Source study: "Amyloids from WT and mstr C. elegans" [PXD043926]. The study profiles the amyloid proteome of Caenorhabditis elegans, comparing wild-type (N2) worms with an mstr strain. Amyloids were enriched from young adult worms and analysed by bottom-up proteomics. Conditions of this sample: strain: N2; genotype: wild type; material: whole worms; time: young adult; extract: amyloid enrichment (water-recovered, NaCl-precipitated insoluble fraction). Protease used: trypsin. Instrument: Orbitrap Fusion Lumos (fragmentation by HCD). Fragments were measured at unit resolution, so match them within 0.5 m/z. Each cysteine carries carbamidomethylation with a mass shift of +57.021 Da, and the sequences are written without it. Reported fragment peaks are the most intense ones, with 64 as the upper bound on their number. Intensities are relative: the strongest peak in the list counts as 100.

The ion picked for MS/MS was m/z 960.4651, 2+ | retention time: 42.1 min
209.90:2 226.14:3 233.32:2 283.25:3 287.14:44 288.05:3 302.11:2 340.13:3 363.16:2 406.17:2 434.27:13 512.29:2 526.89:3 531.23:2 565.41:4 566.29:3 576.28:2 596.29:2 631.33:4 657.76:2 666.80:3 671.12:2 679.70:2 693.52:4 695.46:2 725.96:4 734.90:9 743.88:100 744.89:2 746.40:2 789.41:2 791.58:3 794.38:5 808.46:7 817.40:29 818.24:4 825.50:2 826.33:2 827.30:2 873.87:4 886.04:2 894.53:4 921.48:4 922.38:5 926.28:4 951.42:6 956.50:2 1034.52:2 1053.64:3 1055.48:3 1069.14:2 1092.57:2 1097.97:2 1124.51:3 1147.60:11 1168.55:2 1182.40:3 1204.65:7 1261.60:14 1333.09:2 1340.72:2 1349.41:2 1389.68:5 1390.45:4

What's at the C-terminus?
That is lysine (K).

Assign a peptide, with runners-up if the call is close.
1. [Acetyl]-MIFPGAGGPELDKMASEK (prob. 0.99)

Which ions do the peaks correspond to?
743.88,y15++ or b14++
287.14,b2
817.40,y16++
1261.60,y12
434.27,y4 or b3
1147.60,y10
734.90,y15-H2O++ or b14-H2O++
808.46,y7
1204.65,y11
1389.68,y14
921.48,y8
693.52,y6
695.46,y14++
531.23,b4
406.17,a3

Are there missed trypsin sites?
No cut occurred after K13, so the count is 1.